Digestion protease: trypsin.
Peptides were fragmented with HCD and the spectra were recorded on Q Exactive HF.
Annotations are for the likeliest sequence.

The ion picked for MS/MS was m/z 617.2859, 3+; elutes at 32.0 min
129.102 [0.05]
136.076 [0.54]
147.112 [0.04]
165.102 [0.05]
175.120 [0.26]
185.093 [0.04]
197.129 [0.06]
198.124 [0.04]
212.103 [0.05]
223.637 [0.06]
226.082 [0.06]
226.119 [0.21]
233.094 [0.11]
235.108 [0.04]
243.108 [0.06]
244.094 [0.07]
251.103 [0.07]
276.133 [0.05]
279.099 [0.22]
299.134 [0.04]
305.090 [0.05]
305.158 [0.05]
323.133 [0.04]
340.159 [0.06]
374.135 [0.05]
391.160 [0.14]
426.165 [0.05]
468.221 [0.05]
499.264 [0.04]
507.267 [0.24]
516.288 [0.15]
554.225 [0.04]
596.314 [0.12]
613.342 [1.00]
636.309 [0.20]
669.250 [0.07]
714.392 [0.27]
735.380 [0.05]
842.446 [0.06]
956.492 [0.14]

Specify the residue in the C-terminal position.
Residue: arginine (R).

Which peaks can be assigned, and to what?
136.076 is imm. Y | 175.120 is y1 | 198.124 is internal PQ-CO | 212.103 is internal PN | 226.119 is internal PQ | 243.108 is internal QN | 244.094 is internal QD | 251.103 is a2 | 276.133 is internal FQ | 279.099 is b2 | 340.159 is internal PQN | 391.160 is internal DFQ | 426.165 is b3 | 468.221 is internal PQNQ | 499.264 is y4-NH3 | 516.288 is y4 | 554.225 is b4 | 596.314 is y5-NH3 | 613.342 is y5 | 669.250 is b5 | 714.392 is y6 | 842.446 is y7 | 956.492 is y8

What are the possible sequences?
YDFQDPQNQTPNNLR
ID confidence: high

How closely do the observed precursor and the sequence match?
Referenced to the computed m/z of 617.2870, the error is -1.7 ppm.

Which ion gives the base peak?
What appears at m/z 613.342 is y5, namely the last 5 residues (PNNLR), charge 1+.

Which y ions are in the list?
y1, y4, y5, y6, y7 and y8.